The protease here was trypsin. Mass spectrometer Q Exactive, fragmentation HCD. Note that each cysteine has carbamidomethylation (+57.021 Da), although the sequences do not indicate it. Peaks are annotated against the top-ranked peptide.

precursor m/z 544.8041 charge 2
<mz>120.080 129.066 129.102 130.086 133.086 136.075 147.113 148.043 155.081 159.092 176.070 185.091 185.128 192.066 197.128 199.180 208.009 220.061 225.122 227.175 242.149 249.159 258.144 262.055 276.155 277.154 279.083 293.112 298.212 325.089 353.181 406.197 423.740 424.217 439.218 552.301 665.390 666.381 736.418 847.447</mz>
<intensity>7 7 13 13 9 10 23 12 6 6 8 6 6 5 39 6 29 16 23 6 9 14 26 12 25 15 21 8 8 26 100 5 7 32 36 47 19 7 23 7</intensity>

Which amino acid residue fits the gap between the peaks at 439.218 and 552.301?
Gap 113.083: leucine or isoleucine (L/I), residue mass 113.084.

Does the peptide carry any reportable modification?
Yes. Modification entry: cyclisation to pyroglutamate on the N-terminus.

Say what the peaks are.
[(147.113, "y1"), (276.155, "y2"), (439.218, "y3"), (552.301, "y4"), (665.390, "y5"), (736.418, "y6"), (225.122, "b2"), (353.181, "b3"), (424.217, "b4"), (129.102, "y1-H2O"), (130.086, "y1-NH3"), (258.144, "y2-H2O"), (847.447, "y7-NH3"), (423.740, "y7-H2O++"), (197.128, "a2"), (185.128, "int(AI)"), (199.180, "int(IL-CO)"), (227.175, "int(IL)"), (242.149, "int(LQ)"), (249.159, "int(LY-CO)"), (277.154, "int(LY)"), (293.112, "int(YE)"), (298.212, "int(AIL)"), (406.197, "int(LYE)"), (136.075, "imm. Y")]

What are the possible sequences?
1) (-17.03)-QLQAILYEK (prob. 99%)